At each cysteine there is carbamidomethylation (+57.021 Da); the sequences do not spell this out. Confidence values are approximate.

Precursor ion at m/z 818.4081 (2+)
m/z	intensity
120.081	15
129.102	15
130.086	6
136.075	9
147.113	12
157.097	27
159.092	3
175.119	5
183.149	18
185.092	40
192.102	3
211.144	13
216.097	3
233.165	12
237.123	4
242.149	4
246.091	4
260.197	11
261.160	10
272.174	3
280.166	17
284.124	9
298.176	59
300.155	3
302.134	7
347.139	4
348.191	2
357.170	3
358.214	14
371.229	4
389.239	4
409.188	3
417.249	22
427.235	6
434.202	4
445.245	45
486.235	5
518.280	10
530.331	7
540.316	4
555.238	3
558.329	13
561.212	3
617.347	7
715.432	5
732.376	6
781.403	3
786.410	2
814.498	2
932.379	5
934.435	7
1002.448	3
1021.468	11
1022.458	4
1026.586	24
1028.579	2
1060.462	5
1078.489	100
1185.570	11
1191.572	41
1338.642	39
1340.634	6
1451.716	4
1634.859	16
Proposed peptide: SPIFLGSSDDVEEIK
Conf.: 0.99
Formula: C72H114N16O27
Precursor error: -1.4 ppm
Explained intensity: 78%
Residues the ladder does not order: S1-P2, S8-D9
Fragment annotation: 147.113 = y1+; 260.197 = y2+; 389.239 = y3+; 518.280 = y4+; 617.347 = y5+; 732.376 = y6+; 934.435 = y8+; 1021.468 = y9+; 1078.489 = y10+; 1191.572 = y11+; 1338.642 = y12+; 1451.716 = y13+; 185.092 = b2+; 298.176 = b3+; 445.245 = b4+; 558.329 = b5+; 129.102 = y1-H2O+; 130.086 = y1-NH3+; 371.229 = y3-H2O+; 280.166 = b3-H2O+; 427.235 = b4-H2O+; 540.316 = b5-H2O+; 157.097 = a2+; 417.249 = a4+; 530.331 = a5+; 183.149 = int(PI-CO); 211.144 = int(PI); 233.165 = int(IF-CO); 261.160 = int(IF); 358.214 = int(PIF); 120.081 = immonium F

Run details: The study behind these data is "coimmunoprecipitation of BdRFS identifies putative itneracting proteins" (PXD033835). The sample originates from Brachypodium distachyon. The sample: material: leaf; health: healthy; extract: co-immunoprecipitation eluate, in-gel trypsin digest. The digestion used trypsin. What were the spectra measured on? Q Exactive HF. Note that fragments of known charge are reported as if singly charged.